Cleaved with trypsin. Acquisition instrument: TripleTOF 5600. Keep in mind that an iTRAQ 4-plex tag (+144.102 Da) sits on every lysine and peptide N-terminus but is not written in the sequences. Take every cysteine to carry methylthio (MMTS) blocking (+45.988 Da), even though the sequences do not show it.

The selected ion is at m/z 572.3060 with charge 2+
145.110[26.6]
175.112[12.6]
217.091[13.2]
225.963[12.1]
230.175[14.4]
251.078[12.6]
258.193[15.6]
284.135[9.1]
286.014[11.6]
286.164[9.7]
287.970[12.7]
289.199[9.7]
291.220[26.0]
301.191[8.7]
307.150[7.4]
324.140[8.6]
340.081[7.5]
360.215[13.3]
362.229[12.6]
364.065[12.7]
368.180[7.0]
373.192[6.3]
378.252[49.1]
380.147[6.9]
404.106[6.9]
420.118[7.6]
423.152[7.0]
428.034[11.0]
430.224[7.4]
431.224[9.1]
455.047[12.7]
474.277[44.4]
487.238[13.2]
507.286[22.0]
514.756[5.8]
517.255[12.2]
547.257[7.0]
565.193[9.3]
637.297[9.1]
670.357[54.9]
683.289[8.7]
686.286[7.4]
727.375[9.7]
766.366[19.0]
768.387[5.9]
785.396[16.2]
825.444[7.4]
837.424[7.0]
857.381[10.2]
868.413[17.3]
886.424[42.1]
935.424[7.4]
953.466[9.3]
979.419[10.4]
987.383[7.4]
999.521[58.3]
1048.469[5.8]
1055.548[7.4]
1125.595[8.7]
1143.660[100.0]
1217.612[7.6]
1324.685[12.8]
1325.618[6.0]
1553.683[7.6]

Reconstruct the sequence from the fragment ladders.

Precursor m/z = 572.3060, charge = 2+, neutral mass = 1142.597 Da.

Take water plus a proton (19.018) as the start and read the y series from the C-terminus:
y1 291.220: +272.202 = K(+144.10)
y2 378.252: +87.032 = S
y3 507.286: +129.034 = E
y4 670.357: +163.071 = Y
y6 886.424: +216.067 = a gap, perhaps D + T, or E + S
From the final y ion to the full peptide (MH+): 257.18 = L/I with the terminal +144.10

Series: b; read from: N-terminus; start: a proton (1.007):
b1 258.193: +257.186 = L/I with the terminal +144.10
b3 474.277: +216.084 = a gap, perhaps D + T, or E + S
b5 766.366: +292.089 = a gap, perhaps E + Y
Difference between MH+ less water and the last b ion: 359.23 = a gap, perhaps K(+144.10) + S

The steps fix L<216.084>YESK, where a mass stands for residues that they leave open. Any L could be I.

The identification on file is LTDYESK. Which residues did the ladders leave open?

216.084: TD, 216.075 by calculation
Whole peptide: calculated 1142.606 Da, measured 1142.597.

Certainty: 0.99
Explained peaks:
145.110  tag ion
258.193  b1
291.220  y1
378.252  y2
380.147  int(TDY)
474.277  b3
507.286  y3
670.357  y4
766.366  b5
868.413  y6-H2O
886.424  y6